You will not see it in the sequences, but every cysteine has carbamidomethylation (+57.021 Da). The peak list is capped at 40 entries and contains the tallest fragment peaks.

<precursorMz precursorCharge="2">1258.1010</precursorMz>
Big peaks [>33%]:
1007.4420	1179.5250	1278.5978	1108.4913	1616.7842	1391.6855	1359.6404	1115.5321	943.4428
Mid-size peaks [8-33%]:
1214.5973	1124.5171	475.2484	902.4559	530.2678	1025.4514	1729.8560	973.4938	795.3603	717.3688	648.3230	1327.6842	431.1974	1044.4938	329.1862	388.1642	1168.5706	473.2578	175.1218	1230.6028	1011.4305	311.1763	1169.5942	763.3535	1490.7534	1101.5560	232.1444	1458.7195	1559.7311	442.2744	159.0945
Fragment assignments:
175.1218	y1 +R
232.1444	y2 +G
795.3603	y7
1007.4420	y9 +PD
1108.4913	y10 +T
1179.5250	y11 +A
1278.5978	y12 +V
1391.6855	y13 +I
1490.7534	y14 +V
648.3230	b6
763.3535	b7 +D
1025.4514	b9 +FD
1124.5171	b10 +V
943.4428	y9-CH4SO
1044.4938	y10-CH4SO
1115.5321	y11-CH4SO
1214.5973	y12-CH4SO
1327.6842	y13-CH4SO
388.1642	int. SGGW
159.0945	imm W
Rank 1: ISGGWFDFDVIVATPDM[Oxidation]MGEVGR (confidence 75%) / ISGGWFDFDVIVATPDMM[Oxidation]GEVGR (confidence 25%)
Positional isomers that this scan does not fully resolve.
Protein: Large ribosomal subunit protein uL1 (rplA, A0AAW8RDA6)
Residues: 104-126
Protein's organism: Carnobacterium divergens
Precursor neutral mass: 2514.187 Da

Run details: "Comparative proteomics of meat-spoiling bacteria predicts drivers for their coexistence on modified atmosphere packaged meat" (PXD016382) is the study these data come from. Cleaved with trypsin. Recorded with HCD fragmentation (instrument: Q Exactive HF-X).